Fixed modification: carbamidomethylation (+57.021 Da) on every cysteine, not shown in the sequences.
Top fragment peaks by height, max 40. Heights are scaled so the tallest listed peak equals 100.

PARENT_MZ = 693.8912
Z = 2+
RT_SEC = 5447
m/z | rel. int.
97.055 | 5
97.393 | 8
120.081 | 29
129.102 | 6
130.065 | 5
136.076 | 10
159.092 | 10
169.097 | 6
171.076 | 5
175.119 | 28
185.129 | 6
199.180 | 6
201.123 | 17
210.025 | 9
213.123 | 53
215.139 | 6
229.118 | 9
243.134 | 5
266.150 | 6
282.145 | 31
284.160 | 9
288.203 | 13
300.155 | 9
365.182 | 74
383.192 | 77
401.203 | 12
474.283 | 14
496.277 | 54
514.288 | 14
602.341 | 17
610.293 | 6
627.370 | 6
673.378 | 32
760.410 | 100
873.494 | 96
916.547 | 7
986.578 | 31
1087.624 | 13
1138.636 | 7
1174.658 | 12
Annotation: 175.12 -> y1 +R | 288.20 -> y2 +L | 474.28 -> y3 +W | 602.34 -> y4 +Q | 673.38 -> y5 +A | 760.41 -> y6 +S | 873.49 -> y7 +I | 986.58 -> y8 +L | 1087.62 -> y9 +T | 1174.66 -> y10 +S | 213.12 -> b2 +(ac)-AV | 300.16 -> b3 +S | 401.20 -> b4 +T | 514.29 -> b5 +L | 627.37 -> b6 +I | 282.15 -> b3-H2O | 383.19 -> b4-H2O | 496.28 -> b5-H2O | 185.13 -> a2 | 201.12 -> int(IS) | 215.14 -> int(TL) | 159.09 -> imm(W)
Top candidate: (ac)-AVSTLISAQWLR [99%]
Elemental formula: C63H103N17O18
Error: +0.8 ppm
Intensity explained: 75%
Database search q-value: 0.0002
Source protein: Rhodanese domain-containing protein (PLOB_00011392, A0ABN8NE67)
Position in protein: 2-13
Precursor neutral mass: 1385.768 Da
Stretches of unproven order: A1-V2

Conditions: The sample derives from Porites lobata. Experimental condition: material: coral fragment; extract: host S9 post-mitochondrial protein fraction, tryptic digest. Cleavage enzyme: trypsin. Mass spectrometer Q Exactive, fragmentation HCD.